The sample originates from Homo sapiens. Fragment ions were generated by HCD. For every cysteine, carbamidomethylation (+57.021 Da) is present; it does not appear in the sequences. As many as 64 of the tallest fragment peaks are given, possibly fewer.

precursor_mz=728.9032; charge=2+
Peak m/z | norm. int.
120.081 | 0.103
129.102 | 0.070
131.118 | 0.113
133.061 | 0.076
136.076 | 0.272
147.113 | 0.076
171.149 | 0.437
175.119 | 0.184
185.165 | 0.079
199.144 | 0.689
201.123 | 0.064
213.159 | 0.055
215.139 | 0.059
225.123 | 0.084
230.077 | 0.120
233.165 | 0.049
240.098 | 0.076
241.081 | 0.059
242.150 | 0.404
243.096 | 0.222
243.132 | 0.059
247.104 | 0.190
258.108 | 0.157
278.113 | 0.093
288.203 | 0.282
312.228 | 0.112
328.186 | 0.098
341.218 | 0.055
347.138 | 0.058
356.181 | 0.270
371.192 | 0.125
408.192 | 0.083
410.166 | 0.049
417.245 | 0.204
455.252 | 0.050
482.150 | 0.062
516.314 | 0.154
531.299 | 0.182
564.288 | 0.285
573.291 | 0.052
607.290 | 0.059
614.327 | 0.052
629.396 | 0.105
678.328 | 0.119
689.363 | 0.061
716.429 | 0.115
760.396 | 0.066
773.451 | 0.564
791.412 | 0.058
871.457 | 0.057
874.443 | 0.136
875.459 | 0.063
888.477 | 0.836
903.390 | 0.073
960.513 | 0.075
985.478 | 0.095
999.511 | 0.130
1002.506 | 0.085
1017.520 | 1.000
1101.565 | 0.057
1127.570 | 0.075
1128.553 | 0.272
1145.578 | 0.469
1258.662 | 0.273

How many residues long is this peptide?
13 residues long.

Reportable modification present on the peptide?
Yes. Modification list: deamidation on N6.

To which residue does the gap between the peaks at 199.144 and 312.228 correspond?
Here the gap is 113.084, a match for leucine or isoleucine (L/I) with its residue mass of 113.084.

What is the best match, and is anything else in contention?
VVIQEN(+0.98)GSLVEIR
Chance of being right: 0.99
Next best: none close

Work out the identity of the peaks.
y1+ 175.119 | y2+ 288.203 | y3+ 417.245 | y4+ 516.314 | y5+ 629.396 | y6+ 716.429 | y7+ 773.451 | y8+ 888.477 | y9+ 1017.520 | y10+ 1145.578 | y10++ 573.291 | y11+ 1258.662 | b2+ 199.144 | b3+ 312.228 | y8-NH3+ 871.457 | y9-H2O+ 999.511 | y10-H2O+ 1127.570 | y10-NH3+ 1128.553 | y10-H2O++ 564.288 | a2+ 171.149 | internal VI-CO 185.165 | internal SL 201.123 | internal VI 213.159 | internal EI-CO 215.139 | internal EI-H2O 225.123 | internal QE-H2O 240.098 | internal IQ 242.150 | internal EI 243.132 | internal QE 258.108 | internal VIQ 341.218 | internal IQE 371.192

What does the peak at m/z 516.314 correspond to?
m/z 516.314 is y4+: the last 4 residues (VEIR), charge 1+.

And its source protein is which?
Large ribosomal subunit protein uL6 (RPL9, P32969), residues 103 to 115.

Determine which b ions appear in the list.
b2 and b3.

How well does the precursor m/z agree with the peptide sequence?
The theoretical m/z is 728.9039, which gives an error of -1.0 ppm.